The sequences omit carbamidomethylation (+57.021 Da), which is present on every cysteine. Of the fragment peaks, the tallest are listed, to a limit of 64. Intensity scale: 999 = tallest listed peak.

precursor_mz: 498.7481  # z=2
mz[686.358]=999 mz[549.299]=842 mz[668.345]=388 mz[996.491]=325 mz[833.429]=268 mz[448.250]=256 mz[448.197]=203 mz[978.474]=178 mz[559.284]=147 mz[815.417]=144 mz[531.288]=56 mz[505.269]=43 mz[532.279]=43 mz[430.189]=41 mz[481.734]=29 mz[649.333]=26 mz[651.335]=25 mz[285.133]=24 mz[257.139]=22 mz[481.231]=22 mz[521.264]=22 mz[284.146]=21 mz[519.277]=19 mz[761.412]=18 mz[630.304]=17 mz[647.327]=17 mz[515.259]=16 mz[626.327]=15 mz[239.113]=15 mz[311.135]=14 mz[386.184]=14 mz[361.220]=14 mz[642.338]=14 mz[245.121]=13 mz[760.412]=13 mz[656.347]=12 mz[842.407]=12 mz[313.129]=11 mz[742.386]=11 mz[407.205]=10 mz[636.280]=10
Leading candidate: YFHTSVSR (0.99)
Mods: none; Theoretical neutral mass: 995.4825 Da; Error: -0.8 ppm; Intensity explained: 84%; Backbone bonds with an ion: 5 of 7; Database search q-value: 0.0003; Taxon: Homo sapiens; Order taken from the database: V6-R8
Peak identities: int HT 239.113 | y2-NH3 245.121 | int FH-CO 257.139 | int FH 285.133 | b2 311.135 | y3 361.220 | int FHT 386.184 | b3-H2O 430.189 | b3 448.197 | y4 448.250 | y5-H2O 531.288 | y5-NH3 532.279 | y5 549.299 | b5 636.280 | y6-H2O 668.345 | y6 686.358 | y7-H2O 815.417 | y7 833.429 | precursor 996.491

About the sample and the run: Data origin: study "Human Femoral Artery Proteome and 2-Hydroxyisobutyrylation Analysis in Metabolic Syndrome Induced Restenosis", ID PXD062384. Taxon: Homo sapiens. Digestion of the proteins employed trypsin. Acquired on timsTOF Pro. Fragments with a clear isotope pattern were recalculated as singly charged ions.